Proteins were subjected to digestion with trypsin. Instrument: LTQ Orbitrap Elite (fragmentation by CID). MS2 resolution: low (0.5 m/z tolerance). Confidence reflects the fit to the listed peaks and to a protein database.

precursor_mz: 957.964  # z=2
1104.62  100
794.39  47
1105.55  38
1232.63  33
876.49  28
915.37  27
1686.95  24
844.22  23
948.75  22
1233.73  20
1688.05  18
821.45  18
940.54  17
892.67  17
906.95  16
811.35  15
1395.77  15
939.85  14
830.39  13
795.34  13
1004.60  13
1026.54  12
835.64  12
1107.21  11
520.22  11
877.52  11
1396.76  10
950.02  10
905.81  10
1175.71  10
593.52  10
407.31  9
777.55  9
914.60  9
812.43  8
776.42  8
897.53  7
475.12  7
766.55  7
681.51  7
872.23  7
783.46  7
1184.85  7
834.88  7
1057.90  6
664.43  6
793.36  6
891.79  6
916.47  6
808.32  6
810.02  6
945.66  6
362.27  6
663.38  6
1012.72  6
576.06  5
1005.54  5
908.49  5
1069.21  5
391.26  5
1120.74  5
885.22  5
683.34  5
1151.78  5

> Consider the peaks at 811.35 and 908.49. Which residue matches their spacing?
Peak-to-peak difference 97.14; matches proline (P), residue mass 97.05.

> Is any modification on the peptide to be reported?
No, nothing to report.

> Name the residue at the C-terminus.
Leucine or isoleucine [L/I].

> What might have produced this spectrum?
YLNEYGAPDAGGLEHVPL, probability 0.99

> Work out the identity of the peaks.
821.45 is y8, 1104.62 is y11, 1175.71 is y12, 1232.63 is y13, 1395.77 is y14, 876.49 is y17^2, 391.26 is b3, 520.22 is b4, 683.34 is b5, 811.35 is b7, 908.49 is b8, 793.36 is b7-H2O, 783.46 is a7, 794.39 is b7-NH3 or b15^2, 892.67 is b17^2 or y9, 948.75 is precursor-H2O^2, 812.43 is b7 isotope, 1105.55 is y11 isotope, 1233.73 is y13 isotope, 1396.76 is y14 isotope